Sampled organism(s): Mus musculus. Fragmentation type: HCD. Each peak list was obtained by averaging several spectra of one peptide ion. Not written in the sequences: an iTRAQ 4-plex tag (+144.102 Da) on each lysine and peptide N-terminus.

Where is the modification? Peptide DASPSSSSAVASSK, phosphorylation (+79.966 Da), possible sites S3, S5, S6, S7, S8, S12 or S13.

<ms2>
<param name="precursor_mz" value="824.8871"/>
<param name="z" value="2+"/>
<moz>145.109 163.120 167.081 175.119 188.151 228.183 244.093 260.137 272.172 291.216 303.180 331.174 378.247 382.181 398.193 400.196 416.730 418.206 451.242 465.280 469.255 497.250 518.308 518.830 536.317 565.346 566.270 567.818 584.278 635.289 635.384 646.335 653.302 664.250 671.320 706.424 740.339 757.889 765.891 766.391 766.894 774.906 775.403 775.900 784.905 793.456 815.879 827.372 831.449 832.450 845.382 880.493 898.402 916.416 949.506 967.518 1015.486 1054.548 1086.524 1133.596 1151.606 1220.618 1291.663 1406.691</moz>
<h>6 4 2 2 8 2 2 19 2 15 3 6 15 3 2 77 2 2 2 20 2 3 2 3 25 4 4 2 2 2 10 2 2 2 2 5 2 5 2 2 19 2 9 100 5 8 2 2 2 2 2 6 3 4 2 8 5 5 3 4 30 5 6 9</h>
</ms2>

A modification at S3 accounts for y10 at 1054.548 and y11 at 1151.606, whereas one at S5 does not. The assignment to S3 agrees with y9 at 967.518, y10 at 1054.548 and y11 at 1151.606, while the assignment to S6 does not. Agreement with y8 at 880.493, y9 at 967.518 and y11 at 1151.606 is found for S3 but not for S7. S3 carries the modification: DAS[Phospho]PSSSSAVASSK.

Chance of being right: 0.99
Labelled peaks: 145.109 intact tag, 260.137 b1, 291.216 y1, 303.180 a2, 331.174 b2, 378.247 y2, 400.196 b3-98, 465.280 y3, 497.250 b4-98, 518.308 y4-18, 536.317 y4, 584.278 b5-98, 635.384 y5, 646.335 y13-98^2, 664.250 b5-18, 706.424 y6, 775.900 precursor-98^2, 793.456 y7, 815.879 precursor-18^2, 845.382 b8-98, 880.493 y8, 916.416 b9-98, 949.506 y9-18, 967.518 y9, 1015.486 b10-98, 1054.548 y10, 1086.524 b11-98, 1133.596 y11-18, 1151.606 y11, 1220.618 y12-98, 1291.663 y13-98